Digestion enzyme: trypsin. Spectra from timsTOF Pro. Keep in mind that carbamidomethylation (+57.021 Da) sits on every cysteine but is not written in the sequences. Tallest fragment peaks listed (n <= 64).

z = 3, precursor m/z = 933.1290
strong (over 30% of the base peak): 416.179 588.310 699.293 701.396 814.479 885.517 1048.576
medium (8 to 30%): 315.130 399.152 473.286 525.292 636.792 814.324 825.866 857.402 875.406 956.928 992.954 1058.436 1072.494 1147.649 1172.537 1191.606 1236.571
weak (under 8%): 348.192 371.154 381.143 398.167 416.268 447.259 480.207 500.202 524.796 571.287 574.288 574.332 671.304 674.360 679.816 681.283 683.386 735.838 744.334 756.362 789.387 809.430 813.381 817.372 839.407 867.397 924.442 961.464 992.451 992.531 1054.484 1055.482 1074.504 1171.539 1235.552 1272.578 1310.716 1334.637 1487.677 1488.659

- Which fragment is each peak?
  m/z 416.268: y3 +LQR
m/z 473.286: y4 +G
m/z 588.310: y5 +N[Deamidated]
m/z 701.396: y6 +I
m/z 814.479: y7 +L
m/z 885.517: y8 +A
m/z 1048.576: y9 +Y
m/z 524.796: y9++
m/z 1147.649: y10 +V
m/z 574.332: y10++
m/z 1310.716: y11 +Y
m/z 992.531: y17++
m/z 1191.606: y21++
m/z 315.130: b3 +GQE
m/z 416.179: b4 +T
m/z 699.293: b7 +PGE
m/z 814.324: b8 +D
m/z 1058.436: b10 +PF
m/z 1171.539: b11 +L
m/z 1272.578: b12 +T
m/z 1487.677: b14 +SQ
m/z 571.287: y5-NH3
m/z 398.167: b4-H2O
m/z 399.152: b4-NH3
m/z 681.283: b7-H2O
m/z 671.304: a7
m/z 348.192: internal YAL
m/z 447.259: internal VYAL
m/z 480.207: internal TSQY

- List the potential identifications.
  GQETPGEDPFLTSQYVYALIN[Deamidated]GLQR
Est. probability: 99%

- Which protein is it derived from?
  Fibronectin type III-like domain-containing protein (EDS130_LOCUS15758, A0A814I5J5, Adineta ricciae), residues 160 to 184 (not unique: other genes encoding it, 1).

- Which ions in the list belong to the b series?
  b3, b4, b7, b8, b10, b11, b12 and b14.